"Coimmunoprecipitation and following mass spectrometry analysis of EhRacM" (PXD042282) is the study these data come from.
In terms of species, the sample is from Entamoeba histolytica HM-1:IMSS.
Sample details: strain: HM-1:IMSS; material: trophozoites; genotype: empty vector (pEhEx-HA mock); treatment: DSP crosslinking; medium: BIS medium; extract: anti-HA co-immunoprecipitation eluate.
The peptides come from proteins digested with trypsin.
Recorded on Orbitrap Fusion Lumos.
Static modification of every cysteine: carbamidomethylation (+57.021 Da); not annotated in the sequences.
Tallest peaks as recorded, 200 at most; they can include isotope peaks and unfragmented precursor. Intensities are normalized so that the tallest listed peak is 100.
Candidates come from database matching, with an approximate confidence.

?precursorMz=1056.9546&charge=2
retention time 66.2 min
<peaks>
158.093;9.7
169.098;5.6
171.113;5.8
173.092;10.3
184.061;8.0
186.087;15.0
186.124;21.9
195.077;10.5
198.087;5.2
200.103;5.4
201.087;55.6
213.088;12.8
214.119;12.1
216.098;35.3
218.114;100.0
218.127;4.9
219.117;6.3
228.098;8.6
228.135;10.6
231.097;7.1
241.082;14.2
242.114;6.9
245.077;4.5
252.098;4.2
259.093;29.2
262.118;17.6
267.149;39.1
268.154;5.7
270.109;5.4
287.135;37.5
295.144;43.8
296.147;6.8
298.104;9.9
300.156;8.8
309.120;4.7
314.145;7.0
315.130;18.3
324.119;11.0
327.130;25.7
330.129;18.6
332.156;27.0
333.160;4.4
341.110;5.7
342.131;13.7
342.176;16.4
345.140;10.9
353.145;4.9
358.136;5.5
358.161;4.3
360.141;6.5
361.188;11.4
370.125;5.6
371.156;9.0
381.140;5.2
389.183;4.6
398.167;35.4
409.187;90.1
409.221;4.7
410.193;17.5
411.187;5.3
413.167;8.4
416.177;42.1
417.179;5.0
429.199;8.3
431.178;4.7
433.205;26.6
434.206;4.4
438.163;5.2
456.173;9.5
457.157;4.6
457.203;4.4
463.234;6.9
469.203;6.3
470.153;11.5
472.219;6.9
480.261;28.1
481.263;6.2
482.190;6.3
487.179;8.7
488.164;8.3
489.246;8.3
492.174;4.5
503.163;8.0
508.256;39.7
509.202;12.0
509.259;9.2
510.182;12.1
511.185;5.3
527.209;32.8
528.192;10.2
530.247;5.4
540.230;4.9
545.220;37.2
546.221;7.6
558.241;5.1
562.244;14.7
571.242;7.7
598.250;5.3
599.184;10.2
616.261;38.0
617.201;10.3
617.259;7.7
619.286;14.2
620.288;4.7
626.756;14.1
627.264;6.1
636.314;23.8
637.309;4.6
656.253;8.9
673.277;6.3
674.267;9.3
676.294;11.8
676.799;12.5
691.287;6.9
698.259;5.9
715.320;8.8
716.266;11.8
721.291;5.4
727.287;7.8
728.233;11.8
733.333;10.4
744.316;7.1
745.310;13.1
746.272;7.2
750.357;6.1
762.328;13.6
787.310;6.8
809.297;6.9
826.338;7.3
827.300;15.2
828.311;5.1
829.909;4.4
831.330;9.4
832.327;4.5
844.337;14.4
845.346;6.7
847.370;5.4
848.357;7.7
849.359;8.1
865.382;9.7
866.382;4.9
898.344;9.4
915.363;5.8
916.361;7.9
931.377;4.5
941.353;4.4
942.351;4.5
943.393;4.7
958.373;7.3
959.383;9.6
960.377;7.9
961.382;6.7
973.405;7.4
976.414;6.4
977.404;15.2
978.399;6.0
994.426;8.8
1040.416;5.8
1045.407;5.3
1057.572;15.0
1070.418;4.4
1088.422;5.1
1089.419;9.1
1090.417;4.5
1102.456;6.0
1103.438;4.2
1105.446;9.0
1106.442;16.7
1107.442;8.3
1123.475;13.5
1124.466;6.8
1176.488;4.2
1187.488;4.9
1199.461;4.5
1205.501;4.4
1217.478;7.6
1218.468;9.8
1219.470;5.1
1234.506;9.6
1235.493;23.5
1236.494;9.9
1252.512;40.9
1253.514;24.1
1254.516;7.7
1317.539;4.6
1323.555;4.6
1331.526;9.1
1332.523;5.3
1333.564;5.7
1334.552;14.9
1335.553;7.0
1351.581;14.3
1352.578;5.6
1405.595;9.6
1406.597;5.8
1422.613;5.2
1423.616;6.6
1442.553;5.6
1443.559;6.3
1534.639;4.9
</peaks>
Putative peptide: FFNVQNDEEEVAEETNAQ (secure, 99%)
Mods: none; Chemical formula: C89H129N23O37; Explained intensity: 64%; Backbone bonds with an ion: 15 of 17; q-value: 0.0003; Protein match: Large ribosomal subunit protein eL22 (EHI_141940, C4LW40); Species: Entamoeba histolytica
Labelled peaks: [(218.114, "y2"), (332.156, "y3"), (433.205, "y4"), (562.244, "y5"), (691.287, "y6"), (762.328, "y7"), (295.144, "b2"), (409.187, "b3"), (508.256, "b4"), (636.314, "b5"), (750.357, "b6"), (865.382, "b7"), (994.426, "b8"), (1123.475, "b9"), (1252.512, "b10"), (1351.581, "b11"), (1422.613, "b12"), (200.103, "y2-H2O"), (201.087, "y2-NH3"), (314.145, "y3-H2O"), (315.130, "y3-NH3"), (416.177, "y4-NH3"), (545.220, "y5-NH3"), (673.277, "y6-H2O"), (674.267, "y6-NH3"), (744.316, "y7-H2O"), (973.405, "y9-NH3"), (1102.456, "y10-NH3"), (619.286, "b5-NH3"), (733.333, "b6-NH3"), (847.370, "b7-H2O"), (848.357, "b7-NH3"), (976.414, "b8-H2O"), (977.404, "b8-NH3"), (1106.442, "b9-NH3"), (1234.506, "b10-H2O"), (1235.493, "b10-NH3"), (1333.564, "b11-H2O"), (1334.552, "b11-NH3"), (1405.595, "b12-NH3"), (1534.639, "b13-NH3"), (267.149, "a2"), (480.261, "a4"), (158.093, "internal-NA-CO"), (171.113, "internal-VA"), (186.087, "internal-NA"), (186.124, "internal-NV-CO"), (198.087, "internal-TN-H2O"), (213.088, "internal-ET-H2O"), (214.119, "internal-NV"), (216.098, "internal-TN"), (228.135, "internal-VQ"), (231.097, "internal-ET"), (241.082, "internal-EE-H2O"), (245.077, "internal-DE"), (259.093, "internal-EE"), (262.118, "internal-FN"), (287.135, "internal-TNA"), (300.156, "internal-EVA"), (327.130, "internal-ETN-H2O"), (330.129, "internal-AEE"), (342.131, "internal-EET-H2O"), (342.176, "internal-NVQ"), (345.140, "internal-ETN"), (358.136, "internal-QND"), (358.161, "internal-EEV"), (360.141, "internal-EET"), (361.188, "internal-FNV"), (429.199, "internal-EEVA"), (431.178, "internal-AEET"), (457.203, "internal-VQND"), (487.179, "internal-QNDE"), (488.164, "internal-NDEE"), (489.246, "internal-FNVQ"), (503.163, "internal-DEEE"), (219.117, "y2 isotope"), (268.154, "a2 isotope"), (296.147, "b2 isotope"), (333.160, "y3 isotope"), (410.193, "b3 isotope"), (417.179, "y4-NH3 isotope"), (434.206, "y4 isotope"), (481.263, "a4 isotope"), (509.259, "b4 isotope"), (546.221, "y5-NH3 isotope"), (620.288, "b5-NH3 isotope"), (849.359, "b7-NH3 isotope"), (866.382, "b7 isotope"), (978.399, "b8-NH3 isotope"), (1107.442, "b9-NH3 isotope"), (1236.494, "b10-NH3 isotope"), (1253.514, "b10 isotope"), (1254.516, "b10 2nd isotope"), (1335.553, "b11-NH3 isotope"), (1352.578, "b11 isotope"), (1406.597, "b12-NH3 isotope"), (1423.616, "b12 isotope")]